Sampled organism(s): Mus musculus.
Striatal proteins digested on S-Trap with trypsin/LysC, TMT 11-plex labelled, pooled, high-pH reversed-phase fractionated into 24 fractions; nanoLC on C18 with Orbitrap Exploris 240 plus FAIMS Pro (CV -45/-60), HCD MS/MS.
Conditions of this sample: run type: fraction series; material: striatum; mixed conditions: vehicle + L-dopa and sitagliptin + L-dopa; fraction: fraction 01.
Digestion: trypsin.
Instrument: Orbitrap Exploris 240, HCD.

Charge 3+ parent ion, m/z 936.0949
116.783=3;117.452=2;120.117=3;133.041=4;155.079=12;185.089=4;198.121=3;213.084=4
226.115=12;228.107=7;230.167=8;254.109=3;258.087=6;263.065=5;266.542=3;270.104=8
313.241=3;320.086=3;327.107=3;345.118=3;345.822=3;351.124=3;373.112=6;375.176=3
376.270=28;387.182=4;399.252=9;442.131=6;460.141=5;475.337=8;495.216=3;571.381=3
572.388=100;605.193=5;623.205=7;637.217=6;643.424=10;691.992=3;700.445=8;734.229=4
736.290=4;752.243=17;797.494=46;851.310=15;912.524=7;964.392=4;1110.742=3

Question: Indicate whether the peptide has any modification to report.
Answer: Yes. Reportable: carbamidomethylation on C3, oxidation on M14 and a TMT 6/10/11-plex tag on K24.

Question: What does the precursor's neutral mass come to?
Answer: 2805.263 Da, from (m/z − 1.00728) × 3.

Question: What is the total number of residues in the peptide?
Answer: 24 residues in total.

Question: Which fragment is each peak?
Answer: 376.270 is y1 +K(tmt), 475.337 is y2 +V, 572.388 is y3 +P, 643.424 is y4 +A, 700.445 is y5 +G, 797.494 is y6 +P, 399.252 is y6++, 912.524 is y7 +D, 213.084 is b2 +DP, 373.112 is b3 +C(cam), 460.141 is b4 +S, 623.205 is b5 +Y, 752.243 is b6 +E, 851.310 is b7 +V, 964.392 is b8 +L, 442.131 is b4-H2O, 605.193 is b5-H2O, 734.229 is b6-H2O, 185.089 is a2, 345.118 is a3, 155.079 is int. GP, 226.115 is int. PGA, 258.087 is int. PC(cam), 263.065 is int. M(ox)D, 270.104 is int. DGP, 320.086 is int. M(ox)DG, 387.182 is int. ASDI, 637.217 is int. PC(cam)SYE, 736.290 is int. PC(cam)SYEV, 133.041 is Imm-C(cam), 230.167 is tag ion

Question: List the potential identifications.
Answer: DPC(cam)SYEVLQASDIM(ox)DGPDPGAPVK(tmt), probability 0.98

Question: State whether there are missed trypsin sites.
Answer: No, none.

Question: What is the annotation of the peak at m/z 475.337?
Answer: The m/z 475.337 peak is y2, meaning the last 2 residues (VK), charge 1+.